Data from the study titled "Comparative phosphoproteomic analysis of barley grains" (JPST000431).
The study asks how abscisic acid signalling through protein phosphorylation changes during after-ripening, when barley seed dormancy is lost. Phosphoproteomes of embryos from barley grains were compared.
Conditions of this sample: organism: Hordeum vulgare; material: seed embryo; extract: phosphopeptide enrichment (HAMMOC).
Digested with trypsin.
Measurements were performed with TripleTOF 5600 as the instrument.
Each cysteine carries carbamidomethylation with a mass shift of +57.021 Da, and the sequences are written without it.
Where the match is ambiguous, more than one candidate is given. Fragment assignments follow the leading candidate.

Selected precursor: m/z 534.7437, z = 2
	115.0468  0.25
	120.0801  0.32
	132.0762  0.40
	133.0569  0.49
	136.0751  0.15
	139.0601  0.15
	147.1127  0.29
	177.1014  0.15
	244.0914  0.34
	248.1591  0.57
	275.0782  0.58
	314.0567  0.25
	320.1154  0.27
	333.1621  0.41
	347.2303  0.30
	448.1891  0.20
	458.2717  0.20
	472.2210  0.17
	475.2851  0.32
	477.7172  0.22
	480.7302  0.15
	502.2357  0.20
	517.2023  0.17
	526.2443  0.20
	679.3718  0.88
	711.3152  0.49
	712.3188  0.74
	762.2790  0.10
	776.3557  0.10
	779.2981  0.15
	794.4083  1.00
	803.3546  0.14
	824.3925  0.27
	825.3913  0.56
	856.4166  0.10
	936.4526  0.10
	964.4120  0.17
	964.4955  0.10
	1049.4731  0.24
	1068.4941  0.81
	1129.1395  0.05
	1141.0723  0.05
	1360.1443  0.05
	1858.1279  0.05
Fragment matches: 794.4083 y7, 679.3718 y6, 275.0782 b2, 248.1591 y2, 120.0801 immonium F, 475.2851 y4, 347.2303 y3, 147.1127 y1, 477.7172 y8(2+)
Suggested sequence: NCDGFQVTK (almost certain, 99%)
Molecular formula: C44H69N13O16S | Mass error: +2.1 ppm | Intensity explained: 35% | Neutral mass: 1067.473 Da | Residues whose order the peaks leave open: G4-F5